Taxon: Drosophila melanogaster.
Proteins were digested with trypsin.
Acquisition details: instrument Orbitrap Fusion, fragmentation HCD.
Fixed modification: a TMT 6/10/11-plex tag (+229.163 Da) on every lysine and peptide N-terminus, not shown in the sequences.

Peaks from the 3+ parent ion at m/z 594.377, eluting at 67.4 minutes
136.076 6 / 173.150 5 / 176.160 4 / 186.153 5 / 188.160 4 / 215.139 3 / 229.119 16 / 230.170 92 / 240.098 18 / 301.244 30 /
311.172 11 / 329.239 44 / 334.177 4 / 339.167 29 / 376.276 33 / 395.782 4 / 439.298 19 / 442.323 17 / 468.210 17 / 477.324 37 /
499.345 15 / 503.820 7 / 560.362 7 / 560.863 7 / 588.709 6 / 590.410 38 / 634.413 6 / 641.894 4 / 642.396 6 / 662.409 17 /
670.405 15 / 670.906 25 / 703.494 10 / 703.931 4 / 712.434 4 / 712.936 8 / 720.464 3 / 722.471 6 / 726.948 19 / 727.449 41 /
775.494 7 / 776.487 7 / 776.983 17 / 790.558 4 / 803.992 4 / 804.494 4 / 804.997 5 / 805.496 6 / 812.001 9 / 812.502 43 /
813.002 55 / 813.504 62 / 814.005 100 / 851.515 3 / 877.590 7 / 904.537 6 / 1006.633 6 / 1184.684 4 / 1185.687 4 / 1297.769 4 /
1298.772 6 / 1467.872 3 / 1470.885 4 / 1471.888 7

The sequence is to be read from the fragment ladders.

The precursor at m/z 594.377, charge 3+, has a neutral mass of 1780.109 Da.

y ions in order from the C-terminus, measured from water plus a proton (19.018):
y1 376.276: +357.258 = K(+229.16)
y3 790.558: +414.282 = a gap that may be G + K(+229.16) (this step gives no order)
y4 877.590: +87.032 = S
y5 1006.633: +129.043 = E
Taking the last y ion from MH+ leaves 774.48 = an unassigned stretch

b ladder (N-terminus first), start = proton (1.007):
b1 329.239: +328.232 = V with the terminal +229.16
b2 442.323: +113.084 = L/I
b3 499.345: +57.022 = G
b4 662.409: +163.064 = Y
b5 775.494: +113.085 = L/I
b6 904.537: +129.043 = E

These steps get as far as VLGYLES[gap 414.282]K, leaving the gaps open. L = Leu or Ile.

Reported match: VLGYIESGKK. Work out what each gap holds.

414.282: GK(tmt), 414.279 by calculation
Whole peptide: calculated 1780.107 Da, measured 1780.109.

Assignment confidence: near certain, 99%
Peak labels: 376.28 (y1), 790.56 (y3), 395.78 (y3^2), 877.59 (y4), 439.30 (y4^2), 1006.63 (y5), 503.82 (y5^2), 560.36 (y6^2), 641.89 (y7^2), 670.41 (y8^2), 726.95 (y9^2), 329.24 (b1), 442.32 (b2), 499.35 (b3), 662.41 (b4), 775.49 (b5), 904.54 (b6), 301.24 (a1), 634.41 (a4), 334.18 (int(LGY)), 136.08 (immonium Y), 230.17 (whole tag), 560.86 (y6^2 iso1), 642.40 (y7^2 iso1)